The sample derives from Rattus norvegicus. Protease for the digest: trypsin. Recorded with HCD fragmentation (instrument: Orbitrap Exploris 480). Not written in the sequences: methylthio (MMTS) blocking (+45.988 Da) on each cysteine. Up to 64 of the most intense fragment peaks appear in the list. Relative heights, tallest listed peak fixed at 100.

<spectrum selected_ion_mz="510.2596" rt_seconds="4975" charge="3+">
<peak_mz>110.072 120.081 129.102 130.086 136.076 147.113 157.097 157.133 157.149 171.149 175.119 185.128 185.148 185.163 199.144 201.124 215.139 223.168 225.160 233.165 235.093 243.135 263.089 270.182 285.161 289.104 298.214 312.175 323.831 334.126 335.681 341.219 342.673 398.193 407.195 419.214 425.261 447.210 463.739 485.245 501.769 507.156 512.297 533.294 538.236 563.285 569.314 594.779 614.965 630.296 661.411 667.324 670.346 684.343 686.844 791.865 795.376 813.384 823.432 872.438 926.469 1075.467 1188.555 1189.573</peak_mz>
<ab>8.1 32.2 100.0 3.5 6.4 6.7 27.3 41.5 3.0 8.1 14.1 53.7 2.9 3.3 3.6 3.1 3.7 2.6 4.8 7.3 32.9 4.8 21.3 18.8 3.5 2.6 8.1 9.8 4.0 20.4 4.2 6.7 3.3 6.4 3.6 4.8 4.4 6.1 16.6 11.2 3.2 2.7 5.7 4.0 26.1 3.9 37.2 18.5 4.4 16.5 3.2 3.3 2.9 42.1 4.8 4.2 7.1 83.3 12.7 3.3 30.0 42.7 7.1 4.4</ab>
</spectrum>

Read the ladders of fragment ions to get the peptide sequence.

A precursor at m/z 510.2596 with charge 3+ means a neutral mass of 1527.757 Da.

Take water plus a proton (19.018) as the start and read the y series from the C-terminus:
y1 175.119: +156.101 = R
y2 312.175: +137.056 = H
y3 425.261: +113.086 = L/I
y4 512.297: +87.036 = S
y5 569.314: +57.017 = G
y6 684.343: +115.029 = D
y7 813.384: +129.041 = E
y8 926.469: +113.085 = L/I
y9 1075.467: +148.998 = C(+45.99)
y10 1188.555: +113.088 = L/I
From the final y ion to the whole peptide (MH+): 340.21 = residues not identified by this step

Beginning at a proton (1.007), read the b ions from the N-terminus:
b 157.097: +156.090 = possibly R, or G + V
b 270.182: +113.085 = L/I
b 341.219: +71.037 = A

So far the sequence reads (156.090 Da)LALCLEDGSLHR, with masses in place of the unread parts. I and L are not distinguished.

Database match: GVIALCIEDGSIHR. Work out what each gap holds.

156.090 = GV (calculated 156.090)
Its calculated mass is 1527.754 Da, and the precursor gives 1527.757.

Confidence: 0.99
Peak labels: 110.072 immonium H, 129.102 a2, 157.097 b2, 157.133 internal-IA-CO, 175.119 y1, 185.128 internal-IA, 201.124 internal-SI, 215.139 internal-IE-CO, 235.093 internal-LC-CO, 243.135 internal-IE, 263.089 internal-LC, 270.182 b3, 285.161 y5^2+, 298.214 internal-IAL, 312.175 y2, 334.126 internal-ALC, 341.219 b4, 342.673 y6^2+, 398.193 y7-H2O^2+, 407.195 y7^2+, 425.261 y3, 447.210 internal-IALC, 463.739 y8^2+, 507.156 internal-CIED, 512.297 y4, 538.236 y9^2+, 569.314 y5, 594.779 y10^2+, 630.296 y11^2+, 667.324 y6-NH3, 684.343 y6, 686.844 y12^2+, 795.376 y7-H2O, 813.384 y7, 926.469 y8, 1075.467 y9, 1188.555 y10